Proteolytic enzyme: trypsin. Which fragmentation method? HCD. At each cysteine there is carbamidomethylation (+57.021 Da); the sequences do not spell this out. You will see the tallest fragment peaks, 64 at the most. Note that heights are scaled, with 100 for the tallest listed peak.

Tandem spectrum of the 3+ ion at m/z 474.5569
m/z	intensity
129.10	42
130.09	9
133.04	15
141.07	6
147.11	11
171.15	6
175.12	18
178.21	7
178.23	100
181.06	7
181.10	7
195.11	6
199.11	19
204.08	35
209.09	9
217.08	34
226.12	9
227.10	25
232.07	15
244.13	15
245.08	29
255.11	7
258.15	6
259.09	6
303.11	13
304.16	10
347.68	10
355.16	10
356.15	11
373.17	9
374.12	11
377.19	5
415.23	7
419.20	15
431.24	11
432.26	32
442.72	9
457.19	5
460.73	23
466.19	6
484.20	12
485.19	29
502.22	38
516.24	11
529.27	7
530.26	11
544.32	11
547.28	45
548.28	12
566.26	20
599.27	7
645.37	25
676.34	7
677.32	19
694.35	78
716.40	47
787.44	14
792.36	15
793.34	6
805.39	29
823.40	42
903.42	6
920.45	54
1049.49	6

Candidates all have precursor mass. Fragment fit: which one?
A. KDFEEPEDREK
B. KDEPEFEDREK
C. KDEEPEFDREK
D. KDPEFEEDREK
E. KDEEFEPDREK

KDEEPEFDREK, listed as C.

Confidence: 99%
Fragment assignments: 147.11 is y1, 432.26 is y3, 547.28 is y4, 694.35 is y5, 347.68 is y5^2, 823.40 is y6, 920.45 is y7, 460.73 is y7^2, 1049.49 is y8, 244.13 is b2, 373.17 is b3, 502.22 is b4, 599.27 is b5, 129.10 is y1-H2O, 130.09 is y1-NH3, 258.15 is y2-H2O, 415.23 is y3-NH3, 529.27 is y4-H2O, 530.26 is y4-NH3, 676.34 is y5-H2O, 677.32 is y5-NH3, 805.39 is y6-H2O, 903.42 is y7-NH3, 516.24 is y8-H2O^2, 226.12 is b2-H2O, 227.10 is b2-NH3, 355.16 is b3-H2O, 356.15 is b3-NH3, 484.20 is b4-H2O, 485.19 is b4-NH3, 217.08 is internal-DE-CO, 245.08 is internal-DE, 259.09 is internal-EE, 374.12 is internal-DEE
Further peaks fit a co-eluting peptide: CAATLNAAR [z=2] - 175.12 is y1, 232.07 is b2, 303.11 is b3, 431.24 is y4, 544.32 is y5, 645.37 is y6, 716.40 is y7, 787.44 is y8